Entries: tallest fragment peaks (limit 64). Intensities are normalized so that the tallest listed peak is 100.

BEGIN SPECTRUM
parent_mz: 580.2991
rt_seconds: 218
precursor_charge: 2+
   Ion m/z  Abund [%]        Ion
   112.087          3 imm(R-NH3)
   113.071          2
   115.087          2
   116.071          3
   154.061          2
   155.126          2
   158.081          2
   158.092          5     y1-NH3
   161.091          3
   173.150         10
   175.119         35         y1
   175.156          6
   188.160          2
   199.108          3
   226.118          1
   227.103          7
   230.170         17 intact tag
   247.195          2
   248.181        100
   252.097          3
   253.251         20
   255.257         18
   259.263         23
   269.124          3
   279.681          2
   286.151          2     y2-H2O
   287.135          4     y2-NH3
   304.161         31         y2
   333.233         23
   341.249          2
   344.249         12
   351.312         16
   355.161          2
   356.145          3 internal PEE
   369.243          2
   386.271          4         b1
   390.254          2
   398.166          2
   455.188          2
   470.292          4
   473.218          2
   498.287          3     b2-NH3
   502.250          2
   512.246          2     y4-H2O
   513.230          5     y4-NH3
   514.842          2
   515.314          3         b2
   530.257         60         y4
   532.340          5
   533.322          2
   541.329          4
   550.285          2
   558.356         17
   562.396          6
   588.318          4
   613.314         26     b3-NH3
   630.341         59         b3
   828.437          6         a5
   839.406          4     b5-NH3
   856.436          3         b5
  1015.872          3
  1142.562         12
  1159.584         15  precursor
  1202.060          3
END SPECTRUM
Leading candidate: (+229.16)-REDPEER 98%
Modified residues: a TMT 6/10/11-plex tag on the N-terminus
Mass error: +0.4 ppm
Cleavages seen: 5 of 6
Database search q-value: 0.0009
Observed mass: 1158.584 Da
Stretches of unproven order: P4-E5

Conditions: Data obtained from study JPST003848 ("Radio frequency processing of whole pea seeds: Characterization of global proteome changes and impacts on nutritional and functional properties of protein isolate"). The sample was prepared from Lathyrus oleraceus subsp. oleraceus. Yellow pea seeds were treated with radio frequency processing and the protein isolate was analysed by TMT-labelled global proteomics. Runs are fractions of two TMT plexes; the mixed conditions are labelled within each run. The sample: material: seed protein isolate. Digestion protease: trypsin. Note that the instrument was Q Exactive.